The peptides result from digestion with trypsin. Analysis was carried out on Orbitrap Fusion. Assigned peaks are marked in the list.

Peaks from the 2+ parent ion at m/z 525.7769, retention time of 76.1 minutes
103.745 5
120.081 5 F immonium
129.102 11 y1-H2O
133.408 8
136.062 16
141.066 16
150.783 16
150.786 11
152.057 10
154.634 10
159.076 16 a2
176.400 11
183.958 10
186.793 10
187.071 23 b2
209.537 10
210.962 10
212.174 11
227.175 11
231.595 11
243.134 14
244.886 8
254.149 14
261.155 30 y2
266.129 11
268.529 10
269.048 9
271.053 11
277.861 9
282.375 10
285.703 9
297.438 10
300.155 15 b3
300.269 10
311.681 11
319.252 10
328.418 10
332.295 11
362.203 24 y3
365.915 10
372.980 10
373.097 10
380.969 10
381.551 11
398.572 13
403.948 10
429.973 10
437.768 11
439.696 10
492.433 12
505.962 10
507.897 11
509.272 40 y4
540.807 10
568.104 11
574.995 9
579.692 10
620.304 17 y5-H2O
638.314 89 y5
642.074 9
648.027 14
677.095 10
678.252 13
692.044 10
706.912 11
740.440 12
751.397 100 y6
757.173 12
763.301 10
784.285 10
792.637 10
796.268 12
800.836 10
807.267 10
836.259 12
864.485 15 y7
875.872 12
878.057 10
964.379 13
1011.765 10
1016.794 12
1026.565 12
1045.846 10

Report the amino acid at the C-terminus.
That is lysine (K).

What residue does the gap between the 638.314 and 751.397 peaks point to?
Gap of 113.083 observed, consistent with residue mass 113.084 for leucine or isoleucine (L/I).

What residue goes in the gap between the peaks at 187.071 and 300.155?
The match is leucine or isoleucine (L/I): gap 113.084, residue mass 113.084.

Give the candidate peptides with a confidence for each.
ADILEFTNK
ID confidence: very strong, 99%

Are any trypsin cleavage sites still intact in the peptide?
Zero.